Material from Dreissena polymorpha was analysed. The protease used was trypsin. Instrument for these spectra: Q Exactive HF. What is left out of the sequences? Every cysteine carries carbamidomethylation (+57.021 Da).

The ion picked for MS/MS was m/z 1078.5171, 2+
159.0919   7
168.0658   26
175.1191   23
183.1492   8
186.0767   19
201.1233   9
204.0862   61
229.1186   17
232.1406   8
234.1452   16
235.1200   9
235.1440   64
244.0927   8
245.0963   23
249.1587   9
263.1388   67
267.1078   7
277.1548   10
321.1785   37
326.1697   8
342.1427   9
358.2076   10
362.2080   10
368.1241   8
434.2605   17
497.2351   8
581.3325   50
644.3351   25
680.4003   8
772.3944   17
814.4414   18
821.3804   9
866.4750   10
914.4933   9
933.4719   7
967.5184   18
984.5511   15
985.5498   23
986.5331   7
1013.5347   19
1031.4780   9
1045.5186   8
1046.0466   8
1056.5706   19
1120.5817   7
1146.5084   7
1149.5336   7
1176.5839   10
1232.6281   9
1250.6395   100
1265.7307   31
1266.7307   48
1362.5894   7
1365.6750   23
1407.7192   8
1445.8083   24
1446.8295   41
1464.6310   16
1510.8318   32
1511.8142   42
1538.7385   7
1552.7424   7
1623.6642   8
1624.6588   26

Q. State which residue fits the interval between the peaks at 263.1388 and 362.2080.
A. Observed difference: 99.0692. Matching residue: valine (V). Residue mass: 99.0684.

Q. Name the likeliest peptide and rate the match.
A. {"YVVENGEDPGETWVFLSSK": "almost certain, 99%"}

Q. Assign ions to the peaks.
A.
m/z 234.1452: y2
m/z 321.1785: y3
m/z 434.2605: y4
m/z 581.3325: y5
m/z 680.4003: y6
m/z 866.4750: y7
m/z 967.5184: y8
m/z 1250.6395: y11
m/z 1365.6750: y12
m/z 263.1388: b2
m/z 362.2080: b3
m/z 1232.6281: y11-H2O
m/z 235.1440: a2
m/z 159.0919: W immonium

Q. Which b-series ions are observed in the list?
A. b2 and b3.